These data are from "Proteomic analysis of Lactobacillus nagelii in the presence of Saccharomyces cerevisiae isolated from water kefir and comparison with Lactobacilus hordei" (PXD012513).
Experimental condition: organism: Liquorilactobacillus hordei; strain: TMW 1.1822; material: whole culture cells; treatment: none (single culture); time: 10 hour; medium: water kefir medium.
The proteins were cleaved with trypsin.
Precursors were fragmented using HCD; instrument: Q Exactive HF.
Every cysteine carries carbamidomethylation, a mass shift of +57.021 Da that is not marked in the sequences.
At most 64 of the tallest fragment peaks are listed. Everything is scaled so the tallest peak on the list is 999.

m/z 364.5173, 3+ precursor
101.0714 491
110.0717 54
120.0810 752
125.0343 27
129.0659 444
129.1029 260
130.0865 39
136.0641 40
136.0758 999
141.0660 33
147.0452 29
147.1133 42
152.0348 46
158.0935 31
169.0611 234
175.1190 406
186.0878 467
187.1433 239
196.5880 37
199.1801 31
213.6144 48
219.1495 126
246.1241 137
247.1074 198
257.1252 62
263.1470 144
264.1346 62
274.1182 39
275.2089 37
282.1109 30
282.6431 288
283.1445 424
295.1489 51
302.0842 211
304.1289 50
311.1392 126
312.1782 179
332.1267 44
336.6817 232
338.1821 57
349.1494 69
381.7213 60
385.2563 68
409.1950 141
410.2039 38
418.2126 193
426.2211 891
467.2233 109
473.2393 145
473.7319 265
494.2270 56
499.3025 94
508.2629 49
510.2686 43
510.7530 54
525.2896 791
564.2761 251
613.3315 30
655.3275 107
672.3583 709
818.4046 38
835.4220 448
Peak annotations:
a2: 101.0714
imm(H): 110.0717
imm(F): 120.0810
b2: 129.0659
imm(Y): 136.0758
y1-NH3: 158.0935
y1: 175.1190
internal-GQ: 186.0878
y3²⁺: 213.6144
b3: 257.1252
y4²⁺: 263.1470
internal-YF-CO: 283.1445
y2-NH3: 295.1489
internal-YF: 311.1392
y2: 312.1782
y5²⁺: 336.6817
internal-GQY: 349.1494
y3-NH3: 409.1950
y6²⁺: 418.2126
y3: 426.2211
y7-NH3²⁺: 473.7319
y4-NH3: 508.2629
y8²⁺: 510.7530
y4: 525.2896
y5-NH3: 655.3275
y5: 672.3583
y6: 835.4220
Potential peptides:
* AGQYFVNHR	0.99
Precursor error: -0.7 ppm | Explained intensity: 73% | Cleavages seen: 8 of 8 | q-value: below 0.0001 | From protein: Small ribosomal subunit protein uS2 (rpsB, A0A3Q8CAP0) | Position in protein: 87-95 | Measured neutral mass: 1090.530 Da